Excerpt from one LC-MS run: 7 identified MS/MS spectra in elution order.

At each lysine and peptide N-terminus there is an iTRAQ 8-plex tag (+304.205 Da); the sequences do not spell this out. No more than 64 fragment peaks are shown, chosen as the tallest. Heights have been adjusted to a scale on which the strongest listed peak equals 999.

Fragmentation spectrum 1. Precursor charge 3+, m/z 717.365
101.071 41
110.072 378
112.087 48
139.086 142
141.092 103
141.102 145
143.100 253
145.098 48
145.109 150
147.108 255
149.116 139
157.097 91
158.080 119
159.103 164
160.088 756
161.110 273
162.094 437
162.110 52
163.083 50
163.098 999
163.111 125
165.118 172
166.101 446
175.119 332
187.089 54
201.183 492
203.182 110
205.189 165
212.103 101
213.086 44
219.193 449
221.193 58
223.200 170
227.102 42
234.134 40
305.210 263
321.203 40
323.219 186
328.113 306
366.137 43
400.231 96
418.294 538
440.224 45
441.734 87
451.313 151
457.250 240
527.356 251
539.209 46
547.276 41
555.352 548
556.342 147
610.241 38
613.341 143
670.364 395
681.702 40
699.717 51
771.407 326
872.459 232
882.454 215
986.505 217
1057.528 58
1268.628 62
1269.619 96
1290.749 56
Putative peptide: LHPDDPNANTTGGVGPGAR
P(correct): 0.99
Peak identities:
110.072: Imm-H
112.087: Imm-R-NH3
175.119: y1
212.103: internal-GPG
305.210: tag ion
328.113: internal-PDD
400.231: y4
418.294: b1
440.224: y5-NH3
441.734: b5 2+
457.250: y5
527.356: a2
539.209: internal-PDDPN
547.276: b7 2+
555.352: b2
610.241: internal-PDDPNA
613.341: y7
670.364: y8
771.407: y9
872.459: y10
882.454: b5
986.505: y11
1057.528: y12
1268.628: y14

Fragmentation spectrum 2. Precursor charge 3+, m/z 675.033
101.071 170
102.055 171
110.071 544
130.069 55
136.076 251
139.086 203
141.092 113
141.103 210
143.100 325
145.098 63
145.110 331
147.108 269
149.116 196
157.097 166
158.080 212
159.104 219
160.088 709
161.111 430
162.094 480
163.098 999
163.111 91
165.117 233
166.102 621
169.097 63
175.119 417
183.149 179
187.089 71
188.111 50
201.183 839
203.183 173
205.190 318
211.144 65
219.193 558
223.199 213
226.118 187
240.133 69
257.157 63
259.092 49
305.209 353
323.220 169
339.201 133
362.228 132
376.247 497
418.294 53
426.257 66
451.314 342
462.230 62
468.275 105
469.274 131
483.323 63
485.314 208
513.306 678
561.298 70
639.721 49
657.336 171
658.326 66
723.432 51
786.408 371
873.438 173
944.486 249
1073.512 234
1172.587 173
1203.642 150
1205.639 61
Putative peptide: AHPLQVEASPQVSAER
P(correct): 0.99
Peak identities:
101.071: Imm-Q
102.055: Imm-E
110.071: Imm-H
175.119: y1
257.157: b2 2+
339.201: internal-PLQ
362.228: b4 2+
376.247: b1
426.257: b5 2+
462.230: y4
485.314: a2
513.306: b2
561.298: y5
723.432: b4
786.408: y7
873.438: y8
944.486: y9
1073.512: y10
1172.587: y11

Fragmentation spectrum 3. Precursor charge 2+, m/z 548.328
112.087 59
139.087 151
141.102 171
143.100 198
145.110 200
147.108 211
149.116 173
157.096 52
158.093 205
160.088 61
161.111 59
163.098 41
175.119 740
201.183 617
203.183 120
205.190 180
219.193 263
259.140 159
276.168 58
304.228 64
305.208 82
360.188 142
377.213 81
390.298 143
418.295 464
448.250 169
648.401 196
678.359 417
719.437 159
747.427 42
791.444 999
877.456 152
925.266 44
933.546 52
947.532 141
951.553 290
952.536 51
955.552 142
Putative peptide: LMVATTR
P(correct): 0.99
Peak identities:
112.087: Imm-R-NH3
158.093: y1-NH3
175.119: y1
259.140: y2-NH3
276.168: y2
360.188: y3-NH3
377.213: y3
390.298: a1
418.295: b1
448.250: y4
648.401: b3
678.359: y6
719.437: b4

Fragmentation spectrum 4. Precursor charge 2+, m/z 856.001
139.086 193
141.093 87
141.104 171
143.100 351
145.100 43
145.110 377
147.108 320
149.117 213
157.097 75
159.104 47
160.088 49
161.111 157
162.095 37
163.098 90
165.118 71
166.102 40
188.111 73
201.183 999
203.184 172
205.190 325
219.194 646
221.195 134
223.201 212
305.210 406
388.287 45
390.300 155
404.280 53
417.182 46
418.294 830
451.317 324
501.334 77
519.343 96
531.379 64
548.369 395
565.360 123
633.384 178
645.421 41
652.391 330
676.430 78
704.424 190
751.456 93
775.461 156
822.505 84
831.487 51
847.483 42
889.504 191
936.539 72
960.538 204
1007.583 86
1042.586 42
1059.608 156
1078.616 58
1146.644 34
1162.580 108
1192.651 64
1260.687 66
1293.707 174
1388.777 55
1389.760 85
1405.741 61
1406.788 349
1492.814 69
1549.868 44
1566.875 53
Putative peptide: LTNAANAVSNK
P(correct): 0.99
Peak identities:
305.210: tag ion
390.300: a1
418.294: b1
451.317: y1
501.334: b2-H2O
519.343: b2
565.360: y2
633.384: b3
652.391: y3
676.430: a4
704.424: b4
751.456: y4
775.461: b5
822.505: y5
847.483: precursor-NH3 2+
889.504: b6
936.539: y6
960.538: b7
1007.583: y7
1042.586: b8-NH3
1059.608: b8
1078.616: y8
1146.644: b9
1192.651: y9
1260.687: b10
1293.707: y10

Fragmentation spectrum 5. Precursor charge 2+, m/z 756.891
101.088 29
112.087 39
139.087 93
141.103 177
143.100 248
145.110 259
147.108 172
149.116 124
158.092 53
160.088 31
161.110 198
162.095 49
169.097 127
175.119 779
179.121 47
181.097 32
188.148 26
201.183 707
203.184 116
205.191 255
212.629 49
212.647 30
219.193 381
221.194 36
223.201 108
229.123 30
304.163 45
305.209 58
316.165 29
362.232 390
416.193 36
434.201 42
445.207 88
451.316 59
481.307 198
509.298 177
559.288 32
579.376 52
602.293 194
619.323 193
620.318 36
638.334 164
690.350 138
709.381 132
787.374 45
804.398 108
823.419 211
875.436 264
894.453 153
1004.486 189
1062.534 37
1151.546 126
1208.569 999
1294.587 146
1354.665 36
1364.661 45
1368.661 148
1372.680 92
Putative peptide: GFEANAPAFER
P(correct): 0.99
Peak identities:
112.087: Imm-R-NH3
141.103: internal-AP-CO
158.092: y1-NH3
169.097: internal-AP
175.119: y1
304.163: y2
316.165: internal-PAF
362.232: b1
434.201: y3-NH3
445.207: internal-PAFE
481.307: a2
509.298: b2
602.293: y5-NH3
619.323: y5
638.334: b3
690.350: y6
709.381: b4
787.374: y7-NH3
804.398: y7
823.419: b5
875.436: y8
894.453: b6
1004.486: y9
1062.534: b8
1151.546: y10

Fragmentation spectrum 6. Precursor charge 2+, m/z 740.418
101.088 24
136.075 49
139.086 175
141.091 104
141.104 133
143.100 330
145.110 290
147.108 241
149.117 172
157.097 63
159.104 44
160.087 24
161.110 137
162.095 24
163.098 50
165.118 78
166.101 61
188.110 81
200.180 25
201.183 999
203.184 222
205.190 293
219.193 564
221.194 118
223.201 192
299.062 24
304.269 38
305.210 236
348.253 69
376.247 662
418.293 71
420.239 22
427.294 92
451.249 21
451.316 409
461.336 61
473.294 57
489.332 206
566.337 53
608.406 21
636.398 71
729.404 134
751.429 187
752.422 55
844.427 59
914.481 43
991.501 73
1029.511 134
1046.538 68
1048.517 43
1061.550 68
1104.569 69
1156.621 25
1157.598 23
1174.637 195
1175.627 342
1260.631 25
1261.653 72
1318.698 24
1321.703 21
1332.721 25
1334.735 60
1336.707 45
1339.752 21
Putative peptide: ALFDYDK
P(correct): 0.99
Peak identities:
136.075: Imm-Y
305.210: tag ion
348.253: a1
376.247: b1
451.316: y1
461.336: a2
489.332: b2
566.337: y2
608.406: a3
636.398: b3
729.404: y3
751.429: b4
844.427: y4
914.481: b5
991.501: y5
1029.511: b6
1104.569: y6

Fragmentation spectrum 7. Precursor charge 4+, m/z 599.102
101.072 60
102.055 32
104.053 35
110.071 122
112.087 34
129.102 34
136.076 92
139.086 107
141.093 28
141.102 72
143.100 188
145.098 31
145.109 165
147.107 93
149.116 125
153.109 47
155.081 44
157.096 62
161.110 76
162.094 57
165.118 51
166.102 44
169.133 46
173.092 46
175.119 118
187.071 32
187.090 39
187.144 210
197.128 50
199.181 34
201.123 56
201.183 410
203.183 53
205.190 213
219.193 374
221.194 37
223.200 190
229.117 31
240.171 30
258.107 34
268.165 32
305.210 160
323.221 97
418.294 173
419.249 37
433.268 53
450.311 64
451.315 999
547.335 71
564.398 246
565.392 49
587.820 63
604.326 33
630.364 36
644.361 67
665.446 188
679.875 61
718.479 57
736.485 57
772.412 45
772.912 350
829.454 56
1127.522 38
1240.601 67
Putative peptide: LEIERDNLAADLATLK
P(correct): 0.99
Peak identities:
102.055: Imm-E
112.087: Imm-R-NH3
258.107: internal-AAD
305.210: tag ion
418.294: b1
451.315: y1
547.335: b2
564.398: y2
587.820: b7 2+
644.361: b8 2+
665.446: y3
679.875: b9 2+
718.479: y4-H2O
736.485: y4
772.912: b11 2+
829.454: b12 2+

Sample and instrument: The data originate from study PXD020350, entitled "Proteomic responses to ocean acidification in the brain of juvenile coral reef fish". The material is from Acanthochromis polyacanthus. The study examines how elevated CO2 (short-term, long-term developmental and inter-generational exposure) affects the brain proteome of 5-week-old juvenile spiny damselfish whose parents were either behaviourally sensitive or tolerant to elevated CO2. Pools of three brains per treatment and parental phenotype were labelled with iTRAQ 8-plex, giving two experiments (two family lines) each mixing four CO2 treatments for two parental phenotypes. The sample: material: whole brain; time: juvenile, 5 weeks old; extract: protein, tryptic peptides, SCX fractionated; mixed channels: control and elevated CO2 (short-term, long-term, inter-generational) for sensitive and tolerant parental phenotypes. Digestion of the proteins employed trypsin. Instrument for these spectra: Q Exactive HF.